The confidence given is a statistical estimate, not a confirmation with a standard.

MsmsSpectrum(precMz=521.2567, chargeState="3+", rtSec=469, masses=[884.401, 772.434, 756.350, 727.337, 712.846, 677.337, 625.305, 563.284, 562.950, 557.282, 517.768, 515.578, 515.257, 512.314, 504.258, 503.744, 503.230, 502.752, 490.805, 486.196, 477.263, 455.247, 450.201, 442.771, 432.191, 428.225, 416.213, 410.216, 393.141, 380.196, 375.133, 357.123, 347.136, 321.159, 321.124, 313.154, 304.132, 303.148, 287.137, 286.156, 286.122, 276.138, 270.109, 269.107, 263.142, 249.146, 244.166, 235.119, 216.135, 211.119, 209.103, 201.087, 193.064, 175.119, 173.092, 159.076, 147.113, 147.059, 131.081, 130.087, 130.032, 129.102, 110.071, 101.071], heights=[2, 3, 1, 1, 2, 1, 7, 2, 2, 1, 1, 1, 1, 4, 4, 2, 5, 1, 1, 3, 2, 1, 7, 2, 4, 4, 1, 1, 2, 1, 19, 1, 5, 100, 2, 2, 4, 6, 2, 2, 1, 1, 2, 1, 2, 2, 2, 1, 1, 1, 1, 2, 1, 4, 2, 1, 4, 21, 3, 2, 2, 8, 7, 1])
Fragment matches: y1 at 147.113; y9++ at 563.284; y11++ at 677.337; y12++ at 712.846; b2 at 209.103; y1-H2O at 129.102; y1-NH3 at 130.087; y2-H2O at 216.135; precursor-H2O+++ at 515.257; precursor-NH3+++ at 515.578; imm Q at 101.071; imm H at 110.071
Best hit: HAVEQYRAQC(pam)ASK (speculative)

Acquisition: This sample is of Akkermansia muciniphila ATCC BAA-835 origin. The peptides result from digestion with trypsin. Measured on Orbitrap Exploris 480 (HCD).